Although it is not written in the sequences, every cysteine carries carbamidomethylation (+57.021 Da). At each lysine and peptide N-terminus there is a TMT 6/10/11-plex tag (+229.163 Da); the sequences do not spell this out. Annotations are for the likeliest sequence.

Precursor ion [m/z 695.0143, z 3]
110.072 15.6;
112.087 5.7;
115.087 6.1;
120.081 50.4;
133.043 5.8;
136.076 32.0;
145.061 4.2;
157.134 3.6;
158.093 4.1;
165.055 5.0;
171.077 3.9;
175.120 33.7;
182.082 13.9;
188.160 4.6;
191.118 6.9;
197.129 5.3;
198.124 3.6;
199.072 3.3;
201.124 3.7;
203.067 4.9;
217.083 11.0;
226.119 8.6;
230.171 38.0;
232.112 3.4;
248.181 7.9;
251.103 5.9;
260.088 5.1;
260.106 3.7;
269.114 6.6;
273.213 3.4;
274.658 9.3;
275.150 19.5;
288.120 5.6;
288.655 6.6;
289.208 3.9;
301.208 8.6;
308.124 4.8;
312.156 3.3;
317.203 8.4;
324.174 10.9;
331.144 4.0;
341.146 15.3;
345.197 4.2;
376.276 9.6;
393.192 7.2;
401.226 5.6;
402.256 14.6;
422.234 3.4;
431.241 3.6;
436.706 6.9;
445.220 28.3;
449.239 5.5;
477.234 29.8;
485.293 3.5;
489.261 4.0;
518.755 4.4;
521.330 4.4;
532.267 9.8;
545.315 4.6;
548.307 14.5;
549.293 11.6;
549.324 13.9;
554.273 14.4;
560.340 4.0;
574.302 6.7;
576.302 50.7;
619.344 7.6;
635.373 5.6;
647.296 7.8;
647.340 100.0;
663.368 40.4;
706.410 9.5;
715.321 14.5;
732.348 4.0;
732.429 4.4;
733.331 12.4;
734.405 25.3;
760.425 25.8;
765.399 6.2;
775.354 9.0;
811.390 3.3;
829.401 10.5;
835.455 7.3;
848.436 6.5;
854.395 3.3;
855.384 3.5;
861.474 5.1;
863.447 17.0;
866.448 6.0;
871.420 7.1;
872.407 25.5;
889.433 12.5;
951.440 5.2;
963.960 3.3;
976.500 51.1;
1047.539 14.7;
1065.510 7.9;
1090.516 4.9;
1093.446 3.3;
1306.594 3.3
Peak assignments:
mz,ion
112.09,imm(R-NH3)
120.08,imm(F)
133.04,imm(C(cam))
158.09,y1-NH3
175.12,y1
198.12,int PQ-CO
199.07,int TD-H2O
217.08,int TD
226.12,int PQ
230.17,whole tag
232.11,int CV-CO
260.11,int CV
275.15,y4++
288.12,int TDA
289.21,a1
317.20,b1
331.14,int CVA
341.15,int PQN(deam)
401.23,y3-NH3
436.71,y7-NH3++
445.22,y7++
449.24,a2
477.23,b2
518.76,y8++
532.27,y4-NH3
548.31,a3
549.29,y4
554.27,y9++
576.30,b3
619.34,a4
647.30,y5-NH3
647.34,b4
715.32,int PQN(deam)MSR
732.43,a5
760.43,b5
775.35,y6-NH3
861.47,b6
871.42,y7-H2O
872.41,y7-NH3
889.43,y7
976.50,b7
1047.54,b8
1090.52,y9-NH3
1306.59,y11-NH3
Leading candidate: SCVAITDAFPQN(deam)MSRR
How sure: high, 98%
Other candidates: none close
Chemical formula: C84[13C]4H144N25[15N]O28S2
Calculated mass: 2082.0189 Da
Explained intensity: 61%
Backbone bonds with an ion: 11 of 15
Neutral mass: 2082.021 Da
Residues whose order the peaks leave open: P10-N12, M13-R15

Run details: The sample under study is from Mus musculus.